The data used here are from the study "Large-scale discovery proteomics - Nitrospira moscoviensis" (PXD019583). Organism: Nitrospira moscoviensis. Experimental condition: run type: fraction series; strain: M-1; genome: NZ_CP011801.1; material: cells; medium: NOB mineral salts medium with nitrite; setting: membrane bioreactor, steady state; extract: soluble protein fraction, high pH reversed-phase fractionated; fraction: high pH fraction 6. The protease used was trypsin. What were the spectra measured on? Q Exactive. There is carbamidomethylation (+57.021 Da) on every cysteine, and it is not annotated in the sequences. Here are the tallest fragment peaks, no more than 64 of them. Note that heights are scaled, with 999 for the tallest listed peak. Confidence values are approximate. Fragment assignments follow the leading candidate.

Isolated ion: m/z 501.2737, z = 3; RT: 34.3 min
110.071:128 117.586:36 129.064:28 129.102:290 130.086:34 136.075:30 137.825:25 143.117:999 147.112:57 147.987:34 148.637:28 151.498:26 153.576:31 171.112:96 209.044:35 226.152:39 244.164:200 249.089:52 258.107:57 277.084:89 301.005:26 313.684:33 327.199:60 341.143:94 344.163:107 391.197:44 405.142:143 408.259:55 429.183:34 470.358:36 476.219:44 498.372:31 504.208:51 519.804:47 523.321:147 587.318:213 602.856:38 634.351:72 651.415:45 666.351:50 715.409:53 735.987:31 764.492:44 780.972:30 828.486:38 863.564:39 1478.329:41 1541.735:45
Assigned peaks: 147.11: y1 +K, 244.16: y2 +P, 391.20: y3 +M[+15.9949], 587.32: y5 +PV, 715.41: y6 +K, 828.49: y7 +I, 666.35: y11++, 171.11: b2 +GI, 129.10: y1-H2O, 130.09: y1-NH3, 226.15: y2-H2O, 327.20: y3-CH4SO, 523.32: y5-CH4SO, 651.42: y6-CH4SO, 764.49: y7-CH4SO, 863.56: y8-CH4SO, 519.80: y9-NH3++, 634.35: y11-CH4SO++, 429.18: b4-H2O, 143.12: a2, 249.09: internal M[+15.9949]E-CO, 258.11: internal EQ, 277.08: internal M[+15.9949]E, 344.16: internal PVM[+15.9949], 405.14: internal M[+15.9949]EQ, 504.21: internal M[+15.9949]EQV
Sequences that fit:
- GIM[+15.9949]EQVIKPVM[+15.9949]PK, probability 99%
Modifications: oxidation on M3 and oxidation on M11
Formula: C66H116N16O19S2
Theoretical neutral mass: 1500.8044 Da
Intensity explained: 77%
Backbone bonds with an ion: 7 of 12
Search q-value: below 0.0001
Taxon: Nitrospira moscoviensis
Order not shown by the fragments: G1-I2, M3-V6, P9-V10